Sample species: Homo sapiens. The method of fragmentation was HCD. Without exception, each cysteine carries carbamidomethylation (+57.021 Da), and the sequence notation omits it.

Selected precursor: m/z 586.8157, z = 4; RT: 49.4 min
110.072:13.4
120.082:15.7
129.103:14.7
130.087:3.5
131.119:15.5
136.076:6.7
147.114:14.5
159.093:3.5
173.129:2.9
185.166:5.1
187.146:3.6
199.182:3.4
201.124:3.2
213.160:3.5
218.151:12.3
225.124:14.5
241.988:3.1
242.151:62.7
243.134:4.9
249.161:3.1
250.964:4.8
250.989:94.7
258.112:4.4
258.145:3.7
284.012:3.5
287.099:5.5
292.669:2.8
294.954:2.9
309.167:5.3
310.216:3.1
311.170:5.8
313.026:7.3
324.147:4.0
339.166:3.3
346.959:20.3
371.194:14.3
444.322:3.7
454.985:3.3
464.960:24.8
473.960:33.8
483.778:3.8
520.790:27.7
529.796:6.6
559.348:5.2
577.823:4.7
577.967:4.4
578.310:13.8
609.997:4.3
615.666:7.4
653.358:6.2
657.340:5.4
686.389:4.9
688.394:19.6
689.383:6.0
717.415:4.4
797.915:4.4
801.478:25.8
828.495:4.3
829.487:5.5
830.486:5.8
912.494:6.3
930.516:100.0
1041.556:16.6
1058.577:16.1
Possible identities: {"(carb)-KESRACLERIQELEDLLAK": "very likely, 90%"}
Mods: carbamylation on the N-terminus
Formula: C98H170N30O34S
Calculated monoisotopic mass: 2343.2216 Da
From protein: Lamin-B1 (LMNB1, P20700)
Taxon: Homo sapiens
Observed mass: 2343.234 Da
Order not shown by the fragments: K1-I10
Peak identities: 147.11: y1 | 218.15: y2 | 444.32: y4 | 559.35: y5 | 688.39: y6 | 801.48: y7 | 930.52: y8 | 1058.58: y9 | 529.80: y9^2+ | 129.10: y1-H2O | 130.09: y1-NH3 | 201.12: y2-NH3 | 912.49: y8-H2O | 1041.56: y9-NH3 | 520.79: y9-H2O^2+ | 577.82: y10-NH3^2+ | 371.19: internal-IQE